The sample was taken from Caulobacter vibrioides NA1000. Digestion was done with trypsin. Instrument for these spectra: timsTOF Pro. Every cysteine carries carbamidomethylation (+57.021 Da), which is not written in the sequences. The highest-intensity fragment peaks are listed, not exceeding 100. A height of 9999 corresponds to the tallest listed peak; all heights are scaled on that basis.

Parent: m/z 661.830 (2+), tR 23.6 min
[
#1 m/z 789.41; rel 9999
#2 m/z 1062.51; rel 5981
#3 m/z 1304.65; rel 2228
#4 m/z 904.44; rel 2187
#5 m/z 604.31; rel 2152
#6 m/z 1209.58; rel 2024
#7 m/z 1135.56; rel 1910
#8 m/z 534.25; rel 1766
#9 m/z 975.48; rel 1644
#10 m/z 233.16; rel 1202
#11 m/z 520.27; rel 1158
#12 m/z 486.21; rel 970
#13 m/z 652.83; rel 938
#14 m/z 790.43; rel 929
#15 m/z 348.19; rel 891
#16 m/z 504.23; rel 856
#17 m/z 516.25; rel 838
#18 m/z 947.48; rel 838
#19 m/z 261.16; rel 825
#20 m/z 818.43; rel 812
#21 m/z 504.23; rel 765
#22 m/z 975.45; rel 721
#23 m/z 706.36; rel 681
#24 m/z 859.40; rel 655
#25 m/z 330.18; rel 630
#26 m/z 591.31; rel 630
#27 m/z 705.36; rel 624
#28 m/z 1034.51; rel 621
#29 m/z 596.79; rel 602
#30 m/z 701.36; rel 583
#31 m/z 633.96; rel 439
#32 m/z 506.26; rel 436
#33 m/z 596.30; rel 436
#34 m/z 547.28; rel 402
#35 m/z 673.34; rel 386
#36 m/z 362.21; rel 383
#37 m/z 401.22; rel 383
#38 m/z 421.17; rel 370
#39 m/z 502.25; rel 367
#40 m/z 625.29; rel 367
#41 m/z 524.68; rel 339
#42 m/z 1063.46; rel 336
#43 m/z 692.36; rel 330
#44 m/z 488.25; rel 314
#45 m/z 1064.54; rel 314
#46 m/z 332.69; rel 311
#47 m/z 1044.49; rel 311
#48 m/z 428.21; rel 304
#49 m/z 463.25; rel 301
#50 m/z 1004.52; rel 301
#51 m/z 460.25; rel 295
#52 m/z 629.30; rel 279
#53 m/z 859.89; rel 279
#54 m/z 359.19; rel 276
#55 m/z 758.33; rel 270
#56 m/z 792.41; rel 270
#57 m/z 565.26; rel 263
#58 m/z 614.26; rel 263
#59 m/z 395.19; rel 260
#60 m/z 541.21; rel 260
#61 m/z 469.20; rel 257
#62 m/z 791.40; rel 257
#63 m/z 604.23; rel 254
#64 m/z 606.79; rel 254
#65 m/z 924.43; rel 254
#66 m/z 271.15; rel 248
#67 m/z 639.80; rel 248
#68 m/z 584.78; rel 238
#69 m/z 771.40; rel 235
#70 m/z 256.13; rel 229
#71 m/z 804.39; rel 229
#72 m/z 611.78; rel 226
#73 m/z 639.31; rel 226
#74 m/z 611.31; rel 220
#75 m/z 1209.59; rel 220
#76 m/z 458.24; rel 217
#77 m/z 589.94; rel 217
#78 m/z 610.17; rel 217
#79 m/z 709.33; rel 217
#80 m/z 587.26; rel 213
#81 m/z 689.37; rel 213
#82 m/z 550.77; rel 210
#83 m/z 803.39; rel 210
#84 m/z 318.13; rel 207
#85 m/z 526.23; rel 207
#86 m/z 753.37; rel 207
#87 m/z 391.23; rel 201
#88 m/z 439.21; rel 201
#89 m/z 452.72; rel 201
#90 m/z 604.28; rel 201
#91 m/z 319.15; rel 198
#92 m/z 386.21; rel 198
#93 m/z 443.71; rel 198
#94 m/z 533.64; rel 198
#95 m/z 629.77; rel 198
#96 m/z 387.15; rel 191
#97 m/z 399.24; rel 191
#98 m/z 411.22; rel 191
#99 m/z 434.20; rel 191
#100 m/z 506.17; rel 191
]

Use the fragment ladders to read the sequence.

The neutral mass of the precursor (m/z 661.830, 2+) is 1321.645 Da.

y series, C-terminal residue first, counted from water plus a proton (19.018):
y ion 362.21: +343.19 = residues left unassigned
y ion 463.25: +101.04 = T
y ion 520.27: +57.02 = G
y ion 591.31: +71.04 = A
y ion 692.36: +101.05 = T
y ion 789.41: +97.05 = P
y ion 904.44: +115.03 = D
y ion 975.48: +71.04 = A
y ion 1062.51: +87.03 = S
y ion 1209.58: +147.07 = F
From the end of the y ladder to the whole peptide (MH+): 113.07 = L/I

b series | from N-terminus | start H+ (1.007):
b2 261.16: +260.15 = a gap, perhaps F + L/I
b3 348.19: +87.03 = S
b ion 534.25: +186.06 = a gap, perhaps W, or A + D, or E + G
b ion 803.39: +269.14 = residues left unassigned

These steps get as far as LFSADPTAGT{343.19}, leaving the gaps open. Mass does not tell L from I, so L stands for either.

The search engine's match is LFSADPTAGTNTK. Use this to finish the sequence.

NTK weighs 343.186, for the gap of 343.19.
Total: 1321.651 Da calculated, 1321.645 Da from the precursor.

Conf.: 0.99
Annotation: {"789.41": "y8", "1062.51": "y11", "904.44": "y9", "1209.58": "y12", "534.25": "b5", "975.48": "y10", "233.16": "a2", "520.27": "y5", "652.83": "precursor-H2O 2+", "348.19": "b3", "516.25": "b5-H2O", "261.16": "b2", "330.18": "b3-H2O", "591.31": "y6", "596.79": "y12-NH3 2+", "596.30": "y12-H2O 2+", "362.21": "y3", "401.22": "b4-H2O", "421.17": "internal FSAD", "692.36": "y7", "1044.49": "y11-H2O", "463.25": "y4", "771.40": "y8-H2O", "803.39": "b8", "452.72": "y9 2+", "386.21": "y8-H2O 2+", "443.71": "y9-H2O 2+"}